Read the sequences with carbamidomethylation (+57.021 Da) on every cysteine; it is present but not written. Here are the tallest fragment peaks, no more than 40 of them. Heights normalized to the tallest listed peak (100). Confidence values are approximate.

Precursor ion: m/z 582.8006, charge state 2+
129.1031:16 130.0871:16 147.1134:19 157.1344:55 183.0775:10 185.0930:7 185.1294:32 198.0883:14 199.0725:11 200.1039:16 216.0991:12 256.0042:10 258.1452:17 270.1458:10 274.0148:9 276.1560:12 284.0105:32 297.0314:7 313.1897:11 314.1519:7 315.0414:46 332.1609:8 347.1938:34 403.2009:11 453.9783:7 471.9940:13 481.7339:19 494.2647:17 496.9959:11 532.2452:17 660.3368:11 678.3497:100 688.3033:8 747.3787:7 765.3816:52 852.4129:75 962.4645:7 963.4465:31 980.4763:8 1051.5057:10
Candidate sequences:
#1 LAQSSPSFAEK	firm
Modifications: none | Molecular formula: C51H81N13O18 | Error: +3.8 ppm | Explained intensity: 78% | Bond coverage: 9 of 10 | Species: Homo sapiens | Stretches of unproven order: P6-S7
Fragment assignments:
| m/z | ion |
|---|---|
| 129.1031 | y1-18 |
| 130.0871 | y1-17 |
| 147.1134 | y1 |
| 157.1344 | a2 |
| 185.0930 | internal SP |
| 185.1294 | b2 |
| 198.0883 | internal QS-18 |
| 200.1039 | internal AQ |
| 216.0991 | internal QS |
| 258.1452 | y2-18 |
| 276.1560 | y2 |
| 313.1897 | b3 |
| 314.1519 | internal PSF-18 |
| 332.1609 | internal PSF |
| 347.1938 | y3 |
| 403.2009 | internal PSFA |
| 481.7339 | y9-18(2+) |
| 494.2647 | y4 |
| 532.2452 | internal PSFAE |
| 660.3368 | y6-18 |
| 678.3497 | y6 |
| 765.3816 | y7 |
| 852.4129 | y8 |
| 962.4645 | y9-18 |
| 963.4465 | y9-17 |
| 980.4763 | y9 |
| 1051.5057 | y10 |

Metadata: The sample is from Homo sapiens. Fragmented using HCD.